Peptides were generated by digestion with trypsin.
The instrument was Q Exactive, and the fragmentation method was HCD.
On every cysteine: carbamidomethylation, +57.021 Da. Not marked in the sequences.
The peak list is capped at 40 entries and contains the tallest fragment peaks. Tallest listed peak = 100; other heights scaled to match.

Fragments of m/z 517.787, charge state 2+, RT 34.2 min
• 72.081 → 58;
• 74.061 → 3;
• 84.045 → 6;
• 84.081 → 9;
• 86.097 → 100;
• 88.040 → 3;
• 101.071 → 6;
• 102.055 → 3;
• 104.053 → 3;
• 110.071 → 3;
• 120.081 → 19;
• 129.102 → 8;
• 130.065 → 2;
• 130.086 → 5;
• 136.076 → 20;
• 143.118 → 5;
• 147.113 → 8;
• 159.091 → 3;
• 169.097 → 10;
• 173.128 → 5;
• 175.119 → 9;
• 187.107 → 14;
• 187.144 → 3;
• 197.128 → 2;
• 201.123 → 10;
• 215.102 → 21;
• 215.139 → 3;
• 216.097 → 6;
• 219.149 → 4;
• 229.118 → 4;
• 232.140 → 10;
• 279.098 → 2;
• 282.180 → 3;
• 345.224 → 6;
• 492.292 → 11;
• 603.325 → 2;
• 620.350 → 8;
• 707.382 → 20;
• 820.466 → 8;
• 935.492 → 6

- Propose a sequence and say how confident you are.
  * VDLSQFIGR	0.99

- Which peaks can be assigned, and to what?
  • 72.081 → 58 imm(V);
• 74.061 → 3 n/a;
• 84.045 → 6 imm(Q-NH3);
• 84.081 → 9 n/a;
• 86.097 → 100 imm(L/I);
• 88.040 → 3 imm(D);
• 101.071 → 6 imm(Q);
• 102.055 → 3 n/a;
• 104.053 → 3 n/a;
• 110.071 → 3 n/a;
• 120.081 → 19 imm(F);
• 129.102 → 8 n/a;
• 130.065 → 2 n/a;
• 130.086 → 5 n/a;
• 136.076 → 20 n/a;
• 143.118 → 5 n/a;
• 147.113 → 8 n/a;
• 159.091 → 3 n/a;
• 169.097 → 10 n/a;
• 173.128 → 5 int LS-CO;
• 175.119 → 9 y1+;
• 187.107 → 14 a2+;
• 187.144 → 3 n/a;
• 197.128 → 2 n/a;
• 201.123 → 10 int LS;
• 215.102 → 21 b2+;
• 215.139 → 3 n/a;
• 216.097 → 6 int SQ;
• 219.149 → 4 n/a;
• 229.118 → 4 int DL;
• 232.140 → 10 y2+;
• 279.098 → 2 n/a;
• 282.180 → 3 n/a;
• 345.224 → 6 y3+;
• 492.292 → 11 y4+;
• 603.325 → 2 y5-NH3+;
• 620.350 → 8 y5+;
• 707.382 → 20 y6+;
• 820.466 → 8 y7+;
• 935.492 → 6 y8+

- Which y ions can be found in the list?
  y1, y2, y3, y4, y5, y6, y7 and y8.

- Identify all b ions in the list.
  b2.

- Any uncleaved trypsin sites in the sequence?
  Count: 0.